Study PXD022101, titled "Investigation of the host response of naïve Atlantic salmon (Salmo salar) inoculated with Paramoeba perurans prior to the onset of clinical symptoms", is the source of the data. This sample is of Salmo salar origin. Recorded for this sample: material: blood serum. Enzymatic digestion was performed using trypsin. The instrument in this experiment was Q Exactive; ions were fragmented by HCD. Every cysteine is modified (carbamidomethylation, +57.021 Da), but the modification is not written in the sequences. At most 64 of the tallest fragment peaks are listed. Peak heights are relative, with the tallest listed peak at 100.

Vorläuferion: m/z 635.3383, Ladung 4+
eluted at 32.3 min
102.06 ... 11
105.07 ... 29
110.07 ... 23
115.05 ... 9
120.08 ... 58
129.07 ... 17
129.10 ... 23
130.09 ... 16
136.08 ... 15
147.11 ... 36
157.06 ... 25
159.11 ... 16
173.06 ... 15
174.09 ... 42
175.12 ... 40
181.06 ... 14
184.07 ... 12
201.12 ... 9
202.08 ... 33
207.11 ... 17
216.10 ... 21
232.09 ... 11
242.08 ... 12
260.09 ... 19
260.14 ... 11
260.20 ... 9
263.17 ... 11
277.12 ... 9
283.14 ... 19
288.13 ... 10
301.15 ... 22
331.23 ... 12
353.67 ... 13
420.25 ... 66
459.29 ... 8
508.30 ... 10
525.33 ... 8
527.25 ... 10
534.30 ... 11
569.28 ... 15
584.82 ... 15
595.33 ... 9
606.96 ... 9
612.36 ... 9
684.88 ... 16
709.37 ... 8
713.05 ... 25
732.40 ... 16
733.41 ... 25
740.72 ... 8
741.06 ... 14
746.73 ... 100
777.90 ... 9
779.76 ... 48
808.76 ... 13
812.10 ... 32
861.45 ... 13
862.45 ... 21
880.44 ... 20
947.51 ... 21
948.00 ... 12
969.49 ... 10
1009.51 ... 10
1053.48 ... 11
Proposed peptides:
#1 NSVTSRPLEGEVTTLDNISPPRR, probability 99%
Modified residues: none
Matched intensity: 45%
Bond coverage: 13 of 22
Order not fixed by the main ion series: S5-R6, P7-E9, G10-E11, V12-T13, L15-D16, N17-I18, P20-R22
Matched peaks:
* 102.06 = immonium E
* 174.09 = a2
* 175.12 = y1
* 184.07 = b2-H2O
* 201.12 = VT internal
* 202.08 = b2
* 263.17 = y4 2+
* 283.14 = b3-H2O
* 301.15 = b3
* 420.25 = y7 2+
* 508.30 = y4-NH3
* 525.33 = y4
* 534.30 = y9 2+
* 584.82 = y10 2+
* 595.33 = y5-NH3
* 612.36 = y5
* 684.88 = y12 2+
* 713.05 = y19 3+
* 746.73 = y20 3+
* 777.90 = y14 2+
* 779.76 = y21 3+
* 808.76 = y22 3+
* 947.51 = y17 2+
Likely interfering peptide: DGSFECIQAIK [z=2] - y1 147.11, b2 173.06, b3 260.09, y2 260.20, y3 331.23, y4 459.29, y6 732.40, y7 861.45